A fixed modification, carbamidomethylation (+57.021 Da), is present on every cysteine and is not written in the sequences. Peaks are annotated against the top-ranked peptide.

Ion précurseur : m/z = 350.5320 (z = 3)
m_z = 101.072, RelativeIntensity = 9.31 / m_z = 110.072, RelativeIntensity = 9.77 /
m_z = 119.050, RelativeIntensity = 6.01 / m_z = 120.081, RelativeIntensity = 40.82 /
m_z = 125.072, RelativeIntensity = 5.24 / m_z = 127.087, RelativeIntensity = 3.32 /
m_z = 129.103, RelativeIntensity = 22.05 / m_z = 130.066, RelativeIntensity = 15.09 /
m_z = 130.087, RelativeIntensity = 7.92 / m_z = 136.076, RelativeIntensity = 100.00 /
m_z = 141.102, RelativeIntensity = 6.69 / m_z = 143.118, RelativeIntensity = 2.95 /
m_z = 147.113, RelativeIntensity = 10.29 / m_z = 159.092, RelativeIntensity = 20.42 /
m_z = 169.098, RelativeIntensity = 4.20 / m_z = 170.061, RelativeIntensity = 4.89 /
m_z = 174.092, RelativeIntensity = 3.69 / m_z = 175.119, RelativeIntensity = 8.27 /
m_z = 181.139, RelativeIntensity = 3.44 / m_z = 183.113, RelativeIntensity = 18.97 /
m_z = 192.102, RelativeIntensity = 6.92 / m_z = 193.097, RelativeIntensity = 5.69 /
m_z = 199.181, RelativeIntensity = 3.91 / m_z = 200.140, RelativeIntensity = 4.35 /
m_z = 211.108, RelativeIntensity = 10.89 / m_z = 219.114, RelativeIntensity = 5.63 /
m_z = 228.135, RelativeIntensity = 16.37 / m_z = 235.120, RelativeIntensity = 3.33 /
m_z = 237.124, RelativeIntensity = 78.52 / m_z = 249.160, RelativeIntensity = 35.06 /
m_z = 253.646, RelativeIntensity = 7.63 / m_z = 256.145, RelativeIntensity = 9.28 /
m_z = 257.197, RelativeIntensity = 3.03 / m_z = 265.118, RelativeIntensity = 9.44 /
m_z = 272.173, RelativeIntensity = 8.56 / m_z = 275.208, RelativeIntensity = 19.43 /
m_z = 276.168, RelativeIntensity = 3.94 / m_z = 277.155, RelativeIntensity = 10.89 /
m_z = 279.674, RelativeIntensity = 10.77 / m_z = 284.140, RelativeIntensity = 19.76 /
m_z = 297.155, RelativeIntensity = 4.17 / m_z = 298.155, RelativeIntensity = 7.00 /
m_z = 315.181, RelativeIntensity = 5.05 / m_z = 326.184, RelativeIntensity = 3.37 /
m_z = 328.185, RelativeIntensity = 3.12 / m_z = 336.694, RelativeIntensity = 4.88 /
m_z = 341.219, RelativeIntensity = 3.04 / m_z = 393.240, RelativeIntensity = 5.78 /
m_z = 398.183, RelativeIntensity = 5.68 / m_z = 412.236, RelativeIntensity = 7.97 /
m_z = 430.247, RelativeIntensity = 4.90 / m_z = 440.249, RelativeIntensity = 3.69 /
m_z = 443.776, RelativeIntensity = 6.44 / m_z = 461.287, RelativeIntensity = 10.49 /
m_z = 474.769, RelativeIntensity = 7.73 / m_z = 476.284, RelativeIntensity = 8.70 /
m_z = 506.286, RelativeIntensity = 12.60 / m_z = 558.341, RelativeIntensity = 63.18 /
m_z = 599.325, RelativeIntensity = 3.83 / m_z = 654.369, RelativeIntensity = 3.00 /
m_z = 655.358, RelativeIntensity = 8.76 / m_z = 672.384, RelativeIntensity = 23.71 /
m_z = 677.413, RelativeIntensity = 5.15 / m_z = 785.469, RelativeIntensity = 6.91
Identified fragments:
y1-H2O	129.10
y1-NH3	130.09
immonium Y	136.08
y1	147.11
immonium W	159.09
int LN-CO	200.14
int LN	228.14
a2	237.12
int YL-CO	249.16
int PW-CO	256.15
y2-H2O	257.20
b2	265.12
y2	275.21
int YL	277.16
y4^2	279.67
int PW	284.14
int WK	315.18
y5-NH3^2	328.19
y5^2	336.69
y6^2	393.24
int NPW	398.18
int PWK	412.24
y3	461.29
y7^2	474.77
y4	558.34
y5-NH3	655.36
y5	672.38
y6	785.47
Best match: TYLNPWKK
How sure: very high, 99%
Molecular formula: C51H76N12O12; Calculated monoisotopic mass: 1048.5706 Da; Precursor mass error: +3.4 ppm; Share of listed intensity explained: 67%; Bonds covered: 7 of 7; Source protein: Serine/threonine-protein kinase Chk1 (CHEK1, O14757); Species: Homo sapiens; Residues the ladder does not order: none

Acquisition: Species sampled: Homo sapiens. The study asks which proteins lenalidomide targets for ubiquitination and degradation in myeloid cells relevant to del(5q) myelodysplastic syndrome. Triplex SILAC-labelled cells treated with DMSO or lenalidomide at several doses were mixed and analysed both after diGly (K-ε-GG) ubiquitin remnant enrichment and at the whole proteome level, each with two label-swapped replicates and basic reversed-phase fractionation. Experimental condition: extract: whole proteome; method: triplex SILAC (light/medium/heavy), basic reversed-phase fractionation, Q Exactive; silac mix: light DMSO, medium lenalidomide 1 uM, heavy lenalidomide 10 uM; fraction: 12. The proteins were cleaved with trypsin. Fragmentation used: HCD.